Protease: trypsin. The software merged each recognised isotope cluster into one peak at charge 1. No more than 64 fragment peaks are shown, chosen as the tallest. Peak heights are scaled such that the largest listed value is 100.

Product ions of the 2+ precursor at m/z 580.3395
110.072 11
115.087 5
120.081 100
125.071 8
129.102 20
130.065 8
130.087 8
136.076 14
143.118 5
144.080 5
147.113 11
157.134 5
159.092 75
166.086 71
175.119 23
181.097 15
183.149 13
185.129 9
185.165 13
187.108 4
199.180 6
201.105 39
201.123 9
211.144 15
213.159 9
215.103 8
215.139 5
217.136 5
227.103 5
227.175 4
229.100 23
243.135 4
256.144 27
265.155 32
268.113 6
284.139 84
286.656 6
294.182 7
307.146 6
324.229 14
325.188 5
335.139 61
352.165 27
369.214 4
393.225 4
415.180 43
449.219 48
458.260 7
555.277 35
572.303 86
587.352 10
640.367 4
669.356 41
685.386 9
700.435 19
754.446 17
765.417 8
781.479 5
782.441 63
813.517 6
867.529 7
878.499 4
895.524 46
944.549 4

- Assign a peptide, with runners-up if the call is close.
  #1 KTDLNPLLVF: 99%

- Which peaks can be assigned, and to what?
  {"immonium F": 120.081, "b5": 572.303, "y1": 166.086, "b7": 782.441, "b8": 895.524, "b6": 669.356, "b5-NH3": 555.277, "y2": 265.155, "a7": 754.446, "internal PLL": 324.229, "y6-NH3": 685.386, "b7-NH3": 765.417, "b4": 458.260, "a8": 867.529, "b5 2+": 286.656, "internal LNP": 325.188, "b8-NH3": 878.499}

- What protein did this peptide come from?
  Guanylate kinase (LOC126911516, A0A9R0DWK5, Spodoptera frugiperda), residues 114 to 123 (shared; other genes: 1).

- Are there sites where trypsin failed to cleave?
  Cleavage was missed after K1, for a total of 1.

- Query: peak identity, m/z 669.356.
  Assignment for m/z 669.356: b6, i.e. the first 6 residues (KTDLNP), charge 1+.